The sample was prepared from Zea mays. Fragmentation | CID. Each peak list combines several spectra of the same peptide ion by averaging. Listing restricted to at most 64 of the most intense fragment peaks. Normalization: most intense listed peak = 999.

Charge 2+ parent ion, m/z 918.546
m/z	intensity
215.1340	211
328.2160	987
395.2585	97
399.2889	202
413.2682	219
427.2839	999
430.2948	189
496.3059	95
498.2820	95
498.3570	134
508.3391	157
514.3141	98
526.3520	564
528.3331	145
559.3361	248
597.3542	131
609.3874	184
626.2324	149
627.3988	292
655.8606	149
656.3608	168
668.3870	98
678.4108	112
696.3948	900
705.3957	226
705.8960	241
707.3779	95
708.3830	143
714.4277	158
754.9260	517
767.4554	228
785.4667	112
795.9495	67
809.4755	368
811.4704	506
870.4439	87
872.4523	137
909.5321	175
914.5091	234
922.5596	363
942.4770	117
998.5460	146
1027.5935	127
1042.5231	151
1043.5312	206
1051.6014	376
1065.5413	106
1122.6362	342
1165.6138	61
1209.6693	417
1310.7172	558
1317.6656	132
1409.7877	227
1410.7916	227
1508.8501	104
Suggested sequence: TLIVVTSAELIHEALVK
Chance of being right: 99%
Alternatives: none in contention
Modified residues: none; Matched intensity: 82%; Order taken from the database: T1-L2, A14-L15, V16-K17
What each peak is:
mz,ion
427.2839,b4
328.2160,b3
696.3948,y6
526.3520,b5
1310.7172,y12
754.9260,y14^2
811.4704,y15^2
1209.6693,y11
1051.6014,y9
809.4755,y7
922.5596,y8
1122.6362,y10
627.3988,b6
559.3361,y5
705.8960,y13^2 iso1
914.5091,b9
767.4554,b8-H2O
1410.7916,y13 iso1
1409.7877,y13
705.3957,y13^2
413.2682,y4-NH3
215.1340,b2
399.2889,a4
430.2948,y4
609.3874,b6-H2O
909.5321,precursor-H2O^2
656.3608,y12^2 iso1
714.4277,b7
508.3391,b5-H2O
655.8606,y12^2
498.3570,a5
1027.5935,b10
785.4667,b8
1508.8501,y14
795.9495,b15^2